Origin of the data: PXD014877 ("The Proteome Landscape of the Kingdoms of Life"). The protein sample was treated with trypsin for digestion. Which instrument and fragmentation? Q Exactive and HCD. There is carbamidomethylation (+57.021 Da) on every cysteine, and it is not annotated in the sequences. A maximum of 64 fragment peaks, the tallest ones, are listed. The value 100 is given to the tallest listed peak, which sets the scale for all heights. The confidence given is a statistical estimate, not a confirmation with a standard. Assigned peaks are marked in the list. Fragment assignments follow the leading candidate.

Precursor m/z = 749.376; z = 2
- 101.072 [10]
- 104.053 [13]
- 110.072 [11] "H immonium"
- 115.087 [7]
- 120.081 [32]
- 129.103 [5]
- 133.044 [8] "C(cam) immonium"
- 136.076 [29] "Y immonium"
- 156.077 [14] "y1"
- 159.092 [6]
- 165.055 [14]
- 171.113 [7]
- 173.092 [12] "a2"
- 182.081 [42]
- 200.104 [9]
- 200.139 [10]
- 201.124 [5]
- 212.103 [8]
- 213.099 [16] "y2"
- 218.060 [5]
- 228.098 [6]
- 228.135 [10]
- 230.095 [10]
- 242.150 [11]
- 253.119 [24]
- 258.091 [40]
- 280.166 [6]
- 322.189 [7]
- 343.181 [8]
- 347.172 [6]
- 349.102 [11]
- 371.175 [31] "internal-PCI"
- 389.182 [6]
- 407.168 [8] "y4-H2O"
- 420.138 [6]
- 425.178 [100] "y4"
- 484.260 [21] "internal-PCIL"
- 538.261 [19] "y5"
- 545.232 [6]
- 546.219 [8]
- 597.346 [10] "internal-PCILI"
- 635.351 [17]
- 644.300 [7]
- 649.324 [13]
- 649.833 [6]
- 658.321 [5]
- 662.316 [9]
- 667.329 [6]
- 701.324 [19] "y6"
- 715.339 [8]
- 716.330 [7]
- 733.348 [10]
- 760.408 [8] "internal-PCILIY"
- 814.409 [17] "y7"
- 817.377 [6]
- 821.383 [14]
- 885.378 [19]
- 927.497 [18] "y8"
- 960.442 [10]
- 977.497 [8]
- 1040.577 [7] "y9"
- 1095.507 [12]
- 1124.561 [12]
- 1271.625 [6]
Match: EAPCILIYIPDGH
Confidence: 0.99
Other contenders: none in contention
Mods: only the fixed ones | Backbone bonds with an ion: 8 of 12 | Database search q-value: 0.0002 | Specificity: one end was not made by the enzyme | Residues whose order the peaks leave open: E1-C4, P10-D11